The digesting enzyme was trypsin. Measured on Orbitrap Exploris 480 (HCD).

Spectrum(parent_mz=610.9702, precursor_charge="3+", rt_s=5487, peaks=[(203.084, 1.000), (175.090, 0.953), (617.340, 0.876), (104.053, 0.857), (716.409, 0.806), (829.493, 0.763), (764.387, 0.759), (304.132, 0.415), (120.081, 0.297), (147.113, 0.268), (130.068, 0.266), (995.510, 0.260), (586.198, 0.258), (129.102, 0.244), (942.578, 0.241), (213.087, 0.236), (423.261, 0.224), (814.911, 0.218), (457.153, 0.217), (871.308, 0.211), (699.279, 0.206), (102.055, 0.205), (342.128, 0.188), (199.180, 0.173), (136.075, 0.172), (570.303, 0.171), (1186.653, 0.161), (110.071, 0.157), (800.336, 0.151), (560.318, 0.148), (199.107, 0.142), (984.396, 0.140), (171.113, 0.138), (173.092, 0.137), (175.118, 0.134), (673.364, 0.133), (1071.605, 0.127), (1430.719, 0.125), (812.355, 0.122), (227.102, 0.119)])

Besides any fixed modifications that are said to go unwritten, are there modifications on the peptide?
No, none.

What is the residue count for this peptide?
Residues: 16.

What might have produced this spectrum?
MATPDEDEILVGHYLK
Confidence in the match: secure

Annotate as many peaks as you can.
y1 +K (147.113); y3 +YL (423.261); y4 +H (560.318); y5 +G (617.340); y6 +V (716.409); y7 +L (829.493); y8 +I (942.578); y10 +DE (1186.653); y12 +DE (1430.719); y13++ +P (764.387); y14++ +T (814.911); b2 +MA (203.084); b3 +T (304.132); y1-H2O (129.102); b8-H2O (871.308); b9-H2O (984.396); a2 (175.090); int. TP-CO (171.113); int. AT (173.092); int. TP (199.107); int. PD (213.087); int. PDE (342.128); int. PDED (457.153); int. PDEDE (586.198); int. PDEDEI (699.279); Imm-E (102.055); Imm-M (104.053); Imm-H (110.071); Imm-Y (136.075)

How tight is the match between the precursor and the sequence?
Compared with the calculated m/z (610.9696), the error amounts to +1.0 ppm.

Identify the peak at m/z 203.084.
The identity of the m/z 203.084 peak is b2: the first 2 residues (MA), charge 1+.

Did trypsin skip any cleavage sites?
None were missed.